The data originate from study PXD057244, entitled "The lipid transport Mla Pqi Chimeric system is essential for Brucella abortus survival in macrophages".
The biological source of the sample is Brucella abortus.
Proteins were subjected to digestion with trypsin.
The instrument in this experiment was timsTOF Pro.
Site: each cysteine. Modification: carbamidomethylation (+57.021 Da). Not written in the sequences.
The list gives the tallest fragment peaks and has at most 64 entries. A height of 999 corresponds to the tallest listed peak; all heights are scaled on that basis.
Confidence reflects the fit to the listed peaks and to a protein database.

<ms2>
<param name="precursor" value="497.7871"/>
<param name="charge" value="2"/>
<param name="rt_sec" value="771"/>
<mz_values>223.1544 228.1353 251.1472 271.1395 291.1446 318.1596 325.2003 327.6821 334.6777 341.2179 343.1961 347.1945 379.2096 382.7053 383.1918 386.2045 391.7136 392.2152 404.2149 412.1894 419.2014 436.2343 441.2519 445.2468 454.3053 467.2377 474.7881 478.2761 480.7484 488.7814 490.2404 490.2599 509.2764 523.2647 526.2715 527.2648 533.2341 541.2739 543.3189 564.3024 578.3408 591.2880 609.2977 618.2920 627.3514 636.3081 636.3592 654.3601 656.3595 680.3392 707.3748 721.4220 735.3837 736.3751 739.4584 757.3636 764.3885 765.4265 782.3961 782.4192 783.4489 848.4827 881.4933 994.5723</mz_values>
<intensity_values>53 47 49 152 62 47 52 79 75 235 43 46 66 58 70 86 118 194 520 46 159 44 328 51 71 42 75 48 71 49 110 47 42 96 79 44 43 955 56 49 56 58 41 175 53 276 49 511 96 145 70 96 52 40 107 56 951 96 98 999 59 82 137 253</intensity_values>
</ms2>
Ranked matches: {"LVQLHGAEK": "99%"}
Modified residues: none | Monoisotopic mass: 993.5607 Da | Mass error: -1.1 ppm | Backbone bonds with an ion: 6 of 8 | Protein: Omega-amino acid--pyruvate aminotransferase (BruAb2_0307, Q579E4) | Taxon: Brucella abortus
Ion assignments: 228.1353 internal VQ; 271.1395 y5^2+; 327.6821 y6^2+; 341.2179 b3; 347.1945 y3; 379.2096 internal QLH; 382.7053 y7-18^2+; 386.2045 y4-18; 391.7136 y7^2+; 404.2149 y4; 436.2343 internal QLHG; 441.2519 y8^2+; 454.3053 b4; 478.2761 internal VQLH; 488.7814 parent-18^2+; 523.2647 y5-18; 541.2739 y5; 654.3601 y6; 782.4192 y7; 881.4933 y8; 994.5723 parent